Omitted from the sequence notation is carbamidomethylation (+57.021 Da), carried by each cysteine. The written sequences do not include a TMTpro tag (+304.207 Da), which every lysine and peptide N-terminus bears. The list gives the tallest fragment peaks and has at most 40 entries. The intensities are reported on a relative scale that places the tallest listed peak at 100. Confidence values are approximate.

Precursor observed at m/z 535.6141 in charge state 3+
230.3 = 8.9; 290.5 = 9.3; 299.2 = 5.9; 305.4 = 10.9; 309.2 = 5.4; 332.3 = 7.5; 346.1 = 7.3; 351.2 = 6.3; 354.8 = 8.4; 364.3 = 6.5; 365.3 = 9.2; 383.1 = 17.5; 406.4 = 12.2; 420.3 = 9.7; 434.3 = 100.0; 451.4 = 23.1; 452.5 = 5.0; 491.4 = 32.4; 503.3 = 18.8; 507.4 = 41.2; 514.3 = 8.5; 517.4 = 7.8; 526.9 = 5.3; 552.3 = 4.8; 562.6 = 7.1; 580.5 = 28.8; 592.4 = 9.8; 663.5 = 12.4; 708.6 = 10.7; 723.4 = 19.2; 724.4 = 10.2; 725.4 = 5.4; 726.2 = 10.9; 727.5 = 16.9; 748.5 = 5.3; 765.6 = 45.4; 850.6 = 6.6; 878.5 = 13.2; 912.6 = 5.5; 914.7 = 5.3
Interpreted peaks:
  434.3 y1-NH3
  765.6 b4
  580.5 y2
  451.4 y1
  383.1 b4^2
  727.5 y3
  878.5 b5
  708.6 b3
  420.3 b1
  354.8 b3^2
  364.3 y3^2
  748.5 b4-NH3
  452.5 y1 isotope
  552.3 a2
Peptide: DCQGLM(ox)EK
Confidence: confident, 99%
Molecular formula: C54[13C]14H115N13[15N]4O22S2 | Calculated monoisotopic mass: 1603.8195 Da | Precursor mass error: +0.6 ppm | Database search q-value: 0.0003 | Precursor neutral mass: 1603.820 Da | Order not shown by the fragments: C2-Q3

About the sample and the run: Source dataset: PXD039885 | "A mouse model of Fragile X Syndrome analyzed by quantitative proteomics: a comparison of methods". Source organism: Mus musculus. Experimental condition: material: cerebellum; tmt mix: wild type and Fmr1 knockout. The protease used was trypsin. MS instrument: Orbitrap Eclipse | fragmentation: HCD. The fragment scans are low resolution (about ±0.5 m/z).